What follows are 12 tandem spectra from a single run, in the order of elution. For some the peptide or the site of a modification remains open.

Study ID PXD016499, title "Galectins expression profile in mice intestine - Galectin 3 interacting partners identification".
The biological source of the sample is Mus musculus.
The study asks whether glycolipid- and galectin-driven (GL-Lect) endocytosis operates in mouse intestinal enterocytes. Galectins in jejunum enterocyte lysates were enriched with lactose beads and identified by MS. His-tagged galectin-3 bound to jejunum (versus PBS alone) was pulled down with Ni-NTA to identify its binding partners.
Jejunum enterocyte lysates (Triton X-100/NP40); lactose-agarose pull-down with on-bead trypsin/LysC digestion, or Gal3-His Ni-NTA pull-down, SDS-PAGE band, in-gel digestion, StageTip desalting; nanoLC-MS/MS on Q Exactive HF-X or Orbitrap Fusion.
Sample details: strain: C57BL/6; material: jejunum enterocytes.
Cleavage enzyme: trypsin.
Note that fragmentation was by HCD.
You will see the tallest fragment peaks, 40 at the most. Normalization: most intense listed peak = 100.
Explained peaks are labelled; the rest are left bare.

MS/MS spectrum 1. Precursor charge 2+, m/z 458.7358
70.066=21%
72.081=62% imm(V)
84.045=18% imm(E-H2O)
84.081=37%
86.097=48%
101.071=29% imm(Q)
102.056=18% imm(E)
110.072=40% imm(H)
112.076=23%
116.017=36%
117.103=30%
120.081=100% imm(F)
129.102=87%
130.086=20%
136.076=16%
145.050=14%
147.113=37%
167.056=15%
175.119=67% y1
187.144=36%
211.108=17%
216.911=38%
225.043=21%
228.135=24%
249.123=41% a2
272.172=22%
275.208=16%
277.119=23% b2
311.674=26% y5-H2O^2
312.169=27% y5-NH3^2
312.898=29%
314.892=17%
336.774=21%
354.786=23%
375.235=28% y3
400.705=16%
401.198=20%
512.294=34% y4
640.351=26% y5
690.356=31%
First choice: FEQHTVR (98%)
Modified residues: none; Calculated mass: 915.4563 Da; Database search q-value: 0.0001; Protein: Mitofusin-2 (Mfn2, Q80U63); Observed mass: 915.457 Da

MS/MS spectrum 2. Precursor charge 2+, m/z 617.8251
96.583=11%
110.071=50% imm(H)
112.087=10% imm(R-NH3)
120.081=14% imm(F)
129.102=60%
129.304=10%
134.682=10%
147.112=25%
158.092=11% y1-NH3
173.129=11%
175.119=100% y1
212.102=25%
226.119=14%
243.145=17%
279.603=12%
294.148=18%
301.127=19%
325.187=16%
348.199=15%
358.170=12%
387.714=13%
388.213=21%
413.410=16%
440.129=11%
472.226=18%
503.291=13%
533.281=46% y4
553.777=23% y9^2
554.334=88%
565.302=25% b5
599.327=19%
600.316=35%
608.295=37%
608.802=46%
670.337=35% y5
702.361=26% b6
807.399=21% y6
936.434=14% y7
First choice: KGIEHHPNFR (99%)
Modified residues: none; Calculated mass: 1233.6367 Da; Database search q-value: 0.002; Protein: Bifunctional UDP-N-acetylglucosamine 2-epimerase/N-acetylmannosamine kinase (Gne, Q91WG8); Observed mass: 1233.636 Da

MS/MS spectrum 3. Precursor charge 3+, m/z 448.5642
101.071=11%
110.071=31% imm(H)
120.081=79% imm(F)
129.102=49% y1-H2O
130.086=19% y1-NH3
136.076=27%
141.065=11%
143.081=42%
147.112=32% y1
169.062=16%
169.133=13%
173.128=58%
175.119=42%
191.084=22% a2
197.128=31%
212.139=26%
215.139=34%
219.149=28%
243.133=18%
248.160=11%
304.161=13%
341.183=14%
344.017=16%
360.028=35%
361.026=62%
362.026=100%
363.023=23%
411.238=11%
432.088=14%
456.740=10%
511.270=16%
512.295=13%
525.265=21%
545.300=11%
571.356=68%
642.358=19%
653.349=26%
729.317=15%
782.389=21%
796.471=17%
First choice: SMETHIIHTFK (60%)
Observed mass: 1342.671 Da

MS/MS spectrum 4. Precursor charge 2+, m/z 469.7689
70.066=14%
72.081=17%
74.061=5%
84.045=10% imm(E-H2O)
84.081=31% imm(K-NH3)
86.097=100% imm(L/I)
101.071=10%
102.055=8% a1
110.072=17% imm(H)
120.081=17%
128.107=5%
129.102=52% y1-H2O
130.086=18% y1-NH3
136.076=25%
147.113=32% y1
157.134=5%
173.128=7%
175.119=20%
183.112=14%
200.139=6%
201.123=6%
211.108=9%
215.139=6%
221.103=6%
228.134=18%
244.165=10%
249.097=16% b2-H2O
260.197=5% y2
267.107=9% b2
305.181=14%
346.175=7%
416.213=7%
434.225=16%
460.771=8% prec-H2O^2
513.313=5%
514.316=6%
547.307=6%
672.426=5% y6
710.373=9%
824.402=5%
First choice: EHIEGLLK (90%)
Modified residues: none; Calculated mass: 937.5233 Da; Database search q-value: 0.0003; Protein: Sestrin-1 (Sesn1, P58006); Observed mass: 937.523 Da
Likely co-fragmented peptide: LNYIEGTK, charge 2, m/z 469.25; its peaks: 228.134 [b2], 305.181 [y3], 434.225 [y4], 547.307 [y5], 710.373 [y6]

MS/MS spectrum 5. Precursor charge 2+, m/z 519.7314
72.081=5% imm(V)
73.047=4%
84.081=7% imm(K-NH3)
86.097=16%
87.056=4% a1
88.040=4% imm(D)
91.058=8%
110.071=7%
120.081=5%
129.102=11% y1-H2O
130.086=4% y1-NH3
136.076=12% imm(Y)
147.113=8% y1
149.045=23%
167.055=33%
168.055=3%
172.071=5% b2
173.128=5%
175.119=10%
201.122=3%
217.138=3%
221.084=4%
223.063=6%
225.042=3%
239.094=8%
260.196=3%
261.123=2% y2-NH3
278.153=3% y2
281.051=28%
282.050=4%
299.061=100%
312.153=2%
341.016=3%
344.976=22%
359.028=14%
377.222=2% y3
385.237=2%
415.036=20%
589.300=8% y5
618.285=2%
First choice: NGDYPDVMK (90%)
Modified residues: none; Calculated mass: 1037.4488 Da; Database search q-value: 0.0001; Protein: Lactase/phlorizin hydrolase (Lct, F8VPT3); Observed mass: 1037.448 Da

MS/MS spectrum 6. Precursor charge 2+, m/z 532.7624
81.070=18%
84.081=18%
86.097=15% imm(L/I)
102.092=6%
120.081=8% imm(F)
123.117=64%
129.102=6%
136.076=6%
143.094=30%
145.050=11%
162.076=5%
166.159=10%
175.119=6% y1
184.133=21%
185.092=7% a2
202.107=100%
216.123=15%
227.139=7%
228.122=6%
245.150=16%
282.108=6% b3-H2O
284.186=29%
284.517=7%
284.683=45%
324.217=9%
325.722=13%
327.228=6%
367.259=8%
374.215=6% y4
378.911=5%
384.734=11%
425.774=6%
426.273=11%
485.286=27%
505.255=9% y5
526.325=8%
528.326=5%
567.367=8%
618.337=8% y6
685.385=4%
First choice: DPSFLMGAAR (90%)
Modified residues: none; Calculated mass: 1063.5121 Da; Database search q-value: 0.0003; Protein: Vacuolar fusion protein MON1 homolog A (Mon1a, Q6PDG8); Observed mass: 1063.510 Da

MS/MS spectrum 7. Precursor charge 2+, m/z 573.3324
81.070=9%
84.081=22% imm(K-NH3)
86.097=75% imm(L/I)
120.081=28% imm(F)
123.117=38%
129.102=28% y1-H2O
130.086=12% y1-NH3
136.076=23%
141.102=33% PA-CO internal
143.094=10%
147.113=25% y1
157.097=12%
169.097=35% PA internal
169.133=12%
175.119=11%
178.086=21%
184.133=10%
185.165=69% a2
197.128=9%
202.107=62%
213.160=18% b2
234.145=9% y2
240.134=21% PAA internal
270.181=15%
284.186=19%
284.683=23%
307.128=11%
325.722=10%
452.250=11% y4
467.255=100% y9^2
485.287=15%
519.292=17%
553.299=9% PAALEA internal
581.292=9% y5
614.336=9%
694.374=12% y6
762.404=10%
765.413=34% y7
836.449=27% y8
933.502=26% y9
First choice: VIPAALEAFSK (99%)
Modified residues: none; Calculated mass: 1144.6492 Da; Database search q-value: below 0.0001; Protein: Haloacid dehalogenase-like hydrolase domain-containing 5 (Hdhd5, Q91WM2); Observed mass: 1144.650 Da

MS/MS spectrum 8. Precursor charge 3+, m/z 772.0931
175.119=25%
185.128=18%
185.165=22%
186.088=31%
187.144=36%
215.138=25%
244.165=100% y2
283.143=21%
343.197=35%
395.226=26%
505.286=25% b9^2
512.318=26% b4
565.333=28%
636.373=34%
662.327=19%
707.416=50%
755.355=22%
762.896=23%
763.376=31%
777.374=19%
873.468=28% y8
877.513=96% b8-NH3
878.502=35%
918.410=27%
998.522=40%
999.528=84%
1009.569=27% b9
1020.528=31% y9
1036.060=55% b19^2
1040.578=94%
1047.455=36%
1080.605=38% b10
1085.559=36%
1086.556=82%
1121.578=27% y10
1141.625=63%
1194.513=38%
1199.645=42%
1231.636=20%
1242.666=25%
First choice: LRELPLTADALTFAEVSKDPK (90%)
Modified residues: none; Calculated mass: 2313.2580 Da; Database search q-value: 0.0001; Protein: Plakophilin-3 (Pkp3, Q9QY23); Observed mass: 2313.257 Da
Likely co-fragmented peptide: ANNTTYGLAAGLFTK, charge 2, m/z 771.40; its peaks: 186.088 [b2], 395.226 [y3], 565.333 [y5], 636.373 [y6], 1040.578 [y10], 1141.625 [y11], 1242.666 [y12]

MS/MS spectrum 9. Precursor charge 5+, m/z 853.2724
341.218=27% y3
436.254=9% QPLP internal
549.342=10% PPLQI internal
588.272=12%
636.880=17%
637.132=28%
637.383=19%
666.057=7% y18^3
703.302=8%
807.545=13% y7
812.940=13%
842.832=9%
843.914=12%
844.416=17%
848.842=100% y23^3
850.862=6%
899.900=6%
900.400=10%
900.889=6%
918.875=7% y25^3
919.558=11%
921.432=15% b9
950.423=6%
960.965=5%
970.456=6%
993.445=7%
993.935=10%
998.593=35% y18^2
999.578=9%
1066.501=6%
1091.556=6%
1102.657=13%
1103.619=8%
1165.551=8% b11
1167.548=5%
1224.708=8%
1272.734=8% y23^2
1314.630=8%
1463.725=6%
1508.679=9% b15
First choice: LSSSFGNLDPFGTGQPLPPLQIPQQSAQHSIVLPLKKPPK (60%)
Observed mass: 4261.326 Da

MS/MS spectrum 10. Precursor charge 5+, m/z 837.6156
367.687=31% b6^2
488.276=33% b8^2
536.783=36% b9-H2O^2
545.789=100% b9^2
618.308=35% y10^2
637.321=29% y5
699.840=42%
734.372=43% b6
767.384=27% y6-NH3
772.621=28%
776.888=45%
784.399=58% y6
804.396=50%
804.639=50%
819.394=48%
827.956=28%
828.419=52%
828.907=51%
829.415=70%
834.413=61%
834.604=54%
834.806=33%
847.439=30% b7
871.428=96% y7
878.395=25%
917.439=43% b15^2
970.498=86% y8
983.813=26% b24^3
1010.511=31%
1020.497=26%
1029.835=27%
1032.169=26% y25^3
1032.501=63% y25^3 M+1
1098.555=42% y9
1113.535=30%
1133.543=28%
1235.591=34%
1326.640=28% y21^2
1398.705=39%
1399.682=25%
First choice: RNPQTHLKDPDMVWDFWSLRPESLHQVSFLFSDR (90%)
Modified residues: none; Calculated mass: 4183.0487 Da; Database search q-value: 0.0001; Observed mass: 4183.042 Da

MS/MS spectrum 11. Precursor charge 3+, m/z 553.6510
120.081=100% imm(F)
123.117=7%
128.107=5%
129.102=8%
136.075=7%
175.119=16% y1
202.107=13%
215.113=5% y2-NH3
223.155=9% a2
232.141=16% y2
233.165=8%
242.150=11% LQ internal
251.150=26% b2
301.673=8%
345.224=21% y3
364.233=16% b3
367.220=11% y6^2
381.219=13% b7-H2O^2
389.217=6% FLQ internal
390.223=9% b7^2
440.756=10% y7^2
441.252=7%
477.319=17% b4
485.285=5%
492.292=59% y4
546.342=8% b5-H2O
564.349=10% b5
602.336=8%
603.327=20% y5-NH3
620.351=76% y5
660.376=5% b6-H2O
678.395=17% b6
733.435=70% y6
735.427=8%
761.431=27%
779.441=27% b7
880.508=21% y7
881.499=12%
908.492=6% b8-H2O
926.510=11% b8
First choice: HLLLSNTFLQFLGR (99%)
Modified residues: none; Calculated mass: 1657.9304 Da; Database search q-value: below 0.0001; Protein: BAR/IMD domain-containing adapter protein 2-like 2 (Baiap2l2, Q80Y61); Observed mass: 1657.931 Da

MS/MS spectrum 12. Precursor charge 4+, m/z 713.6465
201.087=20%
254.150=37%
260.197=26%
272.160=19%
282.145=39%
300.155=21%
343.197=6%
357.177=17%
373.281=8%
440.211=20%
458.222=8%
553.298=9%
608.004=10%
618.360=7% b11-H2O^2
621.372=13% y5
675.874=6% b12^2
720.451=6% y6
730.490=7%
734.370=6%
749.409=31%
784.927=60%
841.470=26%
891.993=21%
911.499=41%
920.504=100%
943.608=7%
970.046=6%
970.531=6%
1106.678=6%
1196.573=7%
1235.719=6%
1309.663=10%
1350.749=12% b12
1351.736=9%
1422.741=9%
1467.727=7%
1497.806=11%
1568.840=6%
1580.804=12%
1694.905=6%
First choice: VPQLPGFSWIKPC(+57.02)LSPPNIVYIGLR (60%)
Observed mass: 2850.557 Da